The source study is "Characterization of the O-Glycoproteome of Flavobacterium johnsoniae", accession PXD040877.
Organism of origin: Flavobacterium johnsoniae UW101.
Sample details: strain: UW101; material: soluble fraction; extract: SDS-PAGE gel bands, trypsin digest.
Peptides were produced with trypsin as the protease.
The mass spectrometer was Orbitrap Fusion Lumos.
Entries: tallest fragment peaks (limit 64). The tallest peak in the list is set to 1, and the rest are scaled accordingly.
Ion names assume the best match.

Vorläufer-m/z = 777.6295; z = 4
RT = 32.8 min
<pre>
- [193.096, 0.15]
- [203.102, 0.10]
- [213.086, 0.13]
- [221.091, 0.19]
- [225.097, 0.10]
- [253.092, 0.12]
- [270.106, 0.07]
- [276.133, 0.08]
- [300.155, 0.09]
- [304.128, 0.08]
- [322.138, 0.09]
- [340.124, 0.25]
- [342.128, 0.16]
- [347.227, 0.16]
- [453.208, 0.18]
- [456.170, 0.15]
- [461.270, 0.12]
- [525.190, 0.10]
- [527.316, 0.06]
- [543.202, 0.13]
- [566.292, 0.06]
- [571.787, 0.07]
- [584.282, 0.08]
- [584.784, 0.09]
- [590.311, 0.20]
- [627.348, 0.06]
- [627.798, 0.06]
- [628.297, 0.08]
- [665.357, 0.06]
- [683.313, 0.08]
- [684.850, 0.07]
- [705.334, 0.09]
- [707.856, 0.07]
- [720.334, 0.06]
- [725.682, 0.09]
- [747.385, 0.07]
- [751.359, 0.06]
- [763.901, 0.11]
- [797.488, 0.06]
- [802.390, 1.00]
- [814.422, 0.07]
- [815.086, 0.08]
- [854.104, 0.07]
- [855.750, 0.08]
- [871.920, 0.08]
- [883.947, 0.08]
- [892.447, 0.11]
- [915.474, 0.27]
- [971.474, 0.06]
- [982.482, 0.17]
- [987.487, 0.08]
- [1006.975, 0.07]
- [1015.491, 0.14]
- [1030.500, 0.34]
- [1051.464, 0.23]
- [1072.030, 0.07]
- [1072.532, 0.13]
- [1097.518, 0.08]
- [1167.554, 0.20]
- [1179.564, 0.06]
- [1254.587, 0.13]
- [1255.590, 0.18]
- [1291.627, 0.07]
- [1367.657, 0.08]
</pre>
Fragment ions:
- 193.096: a2+
- 213.086: int PD
- 221.091: b2+
- 225.097: int SH
- 253.092: int HD
- 300.155: int GEL
- 304.128: b3-H2O+
- 322.138: b3+
- 340.124: int SHD
- 342.128: int PDE
- 347.227: y3+
- 453.208: int ISHD
- 456.170: int PDEN
- 461.270: y4+
- 543.202: int PDENS
- 584.282: y10++
- 584.784: y10++ isotope
- 590.311: y5+
- 627.798: y11++
- 628.297: y11++ isotope
- 705.334: y6+
- 802.390: y7+
- 814.422: y21+++
- 915.474: y8+
- 1030.500: y9+
- 1051.464: b9+
- 1167.554: y10+
- 1254.587: y11+
- 1255.590: y11+ isotope
Peptide: YGTETDIRDYKGELVISHDIPDENSLK [99%]
Modifications: none
Monoisotopic mass: 3106.5095 Da
Mass error: -6.6 ppm
Intensity explained: 64%
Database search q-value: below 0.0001
Source protein: Phosphodiesterase (Fjoh_0351, A5FN29)
Protein positions: 30-56
Organism: Flavobacterium johnsoniae
Residues whose order the peaks leave open: Y1-G2, E4-D6, I7-D9, Y10-I16, S25-K27